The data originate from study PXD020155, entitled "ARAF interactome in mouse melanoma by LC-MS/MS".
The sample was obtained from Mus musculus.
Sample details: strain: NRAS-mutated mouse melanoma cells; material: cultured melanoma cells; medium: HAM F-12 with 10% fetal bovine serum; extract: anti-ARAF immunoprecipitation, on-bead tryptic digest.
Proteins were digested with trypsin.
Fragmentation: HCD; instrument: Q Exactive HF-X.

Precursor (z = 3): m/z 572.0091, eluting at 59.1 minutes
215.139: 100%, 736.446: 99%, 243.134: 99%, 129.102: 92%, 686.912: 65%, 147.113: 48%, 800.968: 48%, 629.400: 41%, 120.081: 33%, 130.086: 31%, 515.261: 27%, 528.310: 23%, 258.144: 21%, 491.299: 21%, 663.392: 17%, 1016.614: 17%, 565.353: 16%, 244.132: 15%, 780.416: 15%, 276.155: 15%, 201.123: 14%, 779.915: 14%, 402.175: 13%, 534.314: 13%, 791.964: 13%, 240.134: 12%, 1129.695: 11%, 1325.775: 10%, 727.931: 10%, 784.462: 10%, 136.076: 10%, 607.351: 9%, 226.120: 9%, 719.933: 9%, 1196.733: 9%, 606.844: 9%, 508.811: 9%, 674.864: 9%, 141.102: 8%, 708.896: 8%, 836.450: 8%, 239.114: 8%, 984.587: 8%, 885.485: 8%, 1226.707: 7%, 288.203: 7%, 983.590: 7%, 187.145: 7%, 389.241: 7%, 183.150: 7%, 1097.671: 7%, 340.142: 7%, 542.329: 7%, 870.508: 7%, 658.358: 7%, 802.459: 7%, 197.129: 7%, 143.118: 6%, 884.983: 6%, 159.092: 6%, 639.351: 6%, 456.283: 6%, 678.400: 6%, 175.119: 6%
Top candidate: LEVDKLSVRITALEK
Confidence: 99%
Other contenders: none found
Molecular formula: C76H136N20O24
Monoisotopic mass: 1713.0036 Da
Precursor error: +1.1 ppm
Matched intensity: 70%
Bonds covered: 9 of 14
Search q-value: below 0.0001
Residues whose order the peaks leave open: S7-A12
Matched peaks: 147.113 is y1; 276.155 is y2; 389.241 is y3; 1016.614 is y9; 508.811 is y9^2+; 1129.695 is y10; 565.353 is y10^2+; 629.400 is y11^2+; 686.912 is y12^2+; 736.446 is y13^2+; 491.299 is y13^3+; 800.968 is y14^2+; 534.314 is y14^3+; 243.134 is b2; 1325.775 is b12; 663.392 is b12^2+; 719.933 is b13^2+; 784.462 is b14^2+; 129.102 is y1-H2O; 130.086 is y1-NH3; 258.144 is y2-H2O; 456.283 is y8-H2O^2+; 678.400 is y12-NH3^2+; 727.931 is y13-NH3^2+; 791.964 is y14-H2O^2+; 215.139 is a2; 201.123 is internal LS